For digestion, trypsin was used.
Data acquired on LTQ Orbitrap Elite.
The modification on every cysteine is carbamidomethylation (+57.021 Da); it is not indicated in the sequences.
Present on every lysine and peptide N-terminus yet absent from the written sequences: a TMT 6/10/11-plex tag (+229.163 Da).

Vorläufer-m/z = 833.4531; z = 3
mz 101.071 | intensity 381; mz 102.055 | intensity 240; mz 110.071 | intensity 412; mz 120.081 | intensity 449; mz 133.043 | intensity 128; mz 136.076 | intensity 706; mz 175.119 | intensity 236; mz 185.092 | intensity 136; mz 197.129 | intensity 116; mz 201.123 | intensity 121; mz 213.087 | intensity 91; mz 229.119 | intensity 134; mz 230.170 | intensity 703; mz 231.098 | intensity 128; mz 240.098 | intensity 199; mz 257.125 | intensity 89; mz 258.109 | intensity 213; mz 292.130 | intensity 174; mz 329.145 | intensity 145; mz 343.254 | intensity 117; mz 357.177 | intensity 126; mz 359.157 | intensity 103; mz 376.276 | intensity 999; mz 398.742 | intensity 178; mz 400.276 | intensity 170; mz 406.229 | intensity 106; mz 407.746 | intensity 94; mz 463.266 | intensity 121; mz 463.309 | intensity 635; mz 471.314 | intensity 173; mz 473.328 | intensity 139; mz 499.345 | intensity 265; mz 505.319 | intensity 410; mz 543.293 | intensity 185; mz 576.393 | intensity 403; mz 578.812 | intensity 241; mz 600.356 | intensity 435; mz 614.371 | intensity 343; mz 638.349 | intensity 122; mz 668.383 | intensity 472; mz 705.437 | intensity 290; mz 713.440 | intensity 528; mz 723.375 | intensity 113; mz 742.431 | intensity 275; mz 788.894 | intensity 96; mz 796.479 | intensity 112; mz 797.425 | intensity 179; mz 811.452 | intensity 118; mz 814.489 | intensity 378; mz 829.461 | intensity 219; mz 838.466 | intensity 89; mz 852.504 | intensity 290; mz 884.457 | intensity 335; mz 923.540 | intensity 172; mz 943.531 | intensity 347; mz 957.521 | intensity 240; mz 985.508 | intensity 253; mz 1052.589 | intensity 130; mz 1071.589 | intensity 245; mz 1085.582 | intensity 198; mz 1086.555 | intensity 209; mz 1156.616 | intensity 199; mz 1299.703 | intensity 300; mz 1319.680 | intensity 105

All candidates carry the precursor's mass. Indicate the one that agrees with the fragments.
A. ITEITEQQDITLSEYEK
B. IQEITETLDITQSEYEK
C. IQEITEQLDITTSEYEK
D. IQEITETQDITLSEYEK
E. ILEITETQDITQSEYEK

Answer: C
In terms of matched b and y ions, the counts are 6 for A, 11 for B, 15 for C, 11 for D and 6 for E.

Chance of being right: 99%
Fragment assignments: imm(Q) = 101.071; imm(E) = 102.055; imm(Y) = 136.076; intact tag = 230.170; b1 = 343.254; internal QLD = 357.177; internal TEQ = 359.157; y1 = 376.276; b2 = 471.314; y2 = 505.319; b3 = 600.356; y3 = 668.383; b4 = 713.440; b5-H2O = 796.479; y4 = 797.425; b5 = 814.489; y5 = 884.457; b6 = 943.531; y6 = 985.508; b7 = 1071.589; y7 = 1086.555; b9 = 1299.703